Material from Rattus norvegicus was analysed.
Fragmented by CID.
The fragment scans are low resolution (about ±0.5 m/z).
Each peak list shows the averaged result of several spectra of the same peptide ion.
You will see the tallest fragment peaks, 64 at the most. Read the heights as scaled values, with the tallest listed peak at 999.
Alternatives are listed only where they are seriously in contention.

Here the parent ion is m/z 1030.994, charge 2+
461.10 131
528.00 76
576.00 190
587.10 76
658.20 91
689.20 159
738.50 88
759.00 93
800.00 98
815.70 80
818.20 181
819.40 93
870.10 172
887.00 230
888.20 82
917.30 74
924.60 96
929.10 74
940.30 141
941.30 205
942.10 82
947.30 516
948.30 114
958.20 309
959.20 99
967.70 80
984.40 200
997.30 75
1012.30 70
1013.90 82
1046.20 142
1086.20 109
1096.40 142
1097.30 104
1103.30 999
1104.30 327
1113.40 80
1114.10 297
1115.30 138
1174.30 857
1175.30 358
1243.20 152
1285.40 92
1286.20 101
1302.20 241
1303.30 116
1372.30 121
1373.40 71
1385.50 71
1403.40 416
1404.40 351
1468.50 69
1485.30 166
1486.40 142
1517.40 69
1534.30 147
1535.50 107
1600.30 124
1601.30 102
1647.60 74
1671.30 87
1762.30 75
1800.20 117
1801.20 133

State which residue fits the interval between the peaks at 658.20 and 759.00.
Gap: 100.80 | Match: threonine (T) | Residue mass: 101.05

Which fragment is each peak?
y4 = 461.10, y5 = 576.00, y6 = 689.20, y7 = 818.20, y8 = 947.30, y9 = 1046.20, y10 = 1103.30, y11 = 1174.30, y12 = 1302.20, y13 = 1403.40, y14 = 1534.30, y15 = 1647.60, y17^2+ = 917.30, b6 = 658.20, b7 = 759.00, b8 = 887.00, b9 = 958.20, b11 = 1114.10, b12 = 1243.20, b13 = 1372.30, b14 = 1485.30, b15 = 1600.30, b16 = 1671.30, y8-H2O = 929.10, y12-NH3 = 1285.40, y13-H2O = 1385.50, y14-NH3 = 1517.40, b8-NH3 = 870.10, b9-H2O = 940.30, b9-NH3 = 941.30, b10-H2O = 997.30, b11-H2O = 1096.40, b14-NH3 = 1468.50, y8 13C = 948.30, b9 13C = 959.20, y10 13C = 1104.30, y11 13C = 1175.30, y12 13C = 1303.30, b13 13C = 1373.40, y13 13C = 1404.40, b14 13C = 1486.40, y14 13C = 1535.50, b15 13C = 1601.30

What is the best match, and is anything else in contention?
NIADLMTQAGVEELDAENK (confidence 99%)